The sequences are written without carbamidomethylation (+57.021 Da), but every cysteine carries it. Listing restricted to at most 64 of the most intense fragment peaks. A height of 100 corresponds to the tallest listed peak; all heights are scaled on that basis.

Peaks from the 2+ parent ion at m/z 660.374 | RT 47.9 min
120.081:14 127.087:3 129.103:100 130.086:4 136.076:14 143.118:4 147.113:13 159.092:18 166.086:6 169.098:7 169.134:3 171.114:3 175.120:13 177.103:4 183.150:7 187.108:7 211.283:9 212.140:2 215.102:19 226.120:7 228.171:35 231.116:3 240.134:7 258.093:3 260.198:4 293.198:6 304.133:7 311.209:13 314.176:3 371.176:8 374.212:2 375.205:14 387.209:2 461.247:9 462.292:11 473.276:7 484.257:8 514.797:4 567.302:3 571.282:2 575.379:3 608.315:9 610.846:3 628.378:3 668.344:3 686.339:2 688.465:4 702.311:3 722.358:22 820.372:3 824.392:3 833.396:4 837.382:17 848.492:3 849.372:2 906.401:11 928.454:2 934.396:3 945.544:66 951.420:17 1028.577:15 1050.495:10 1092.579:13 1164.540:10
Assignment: VKM(ox)PCLITTLK - 99%
Mods: oxidation on M3
Elemental formula: C58H106N14O16S2
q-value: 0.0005
Protein match: Electron transfer flavoprotein small subunit (etfB3, Q18AQ6)
Residues: 168-178
Organism: Clostridioides difficile
Peaks accounted for:
147.113: y1
260.198: y2
462.292: y4
575.379: y5
688.465: y6
848.492: y7
945.544: y8
473.276: y8++
1092.579: y9
610.846: y10++
228.171: b2
375.205: b3
129.103: y1-H2O
130.086: y1-NH3
1028.577: y9-CH4SO
311.209: b3-CH4SO
628.378: parent-CH4SO++
371.176: int PCL
387.209: int CLI
484.257: int PCLI

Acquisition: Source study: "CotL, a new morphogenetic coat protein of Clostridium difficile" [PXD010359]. Sample organism: Clostridioides difficile 630. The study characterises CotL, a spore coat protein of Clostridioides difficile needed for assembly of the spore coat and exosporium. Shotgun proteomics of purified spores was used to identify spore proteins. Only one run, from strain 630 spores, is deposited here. Sample conditions: strain: 630; material: spores; extract: total spore proteins, urea 8 M. Digestion was done with trypsin. The spectra come from Q Exactive HF, and fragmentation was by HCD.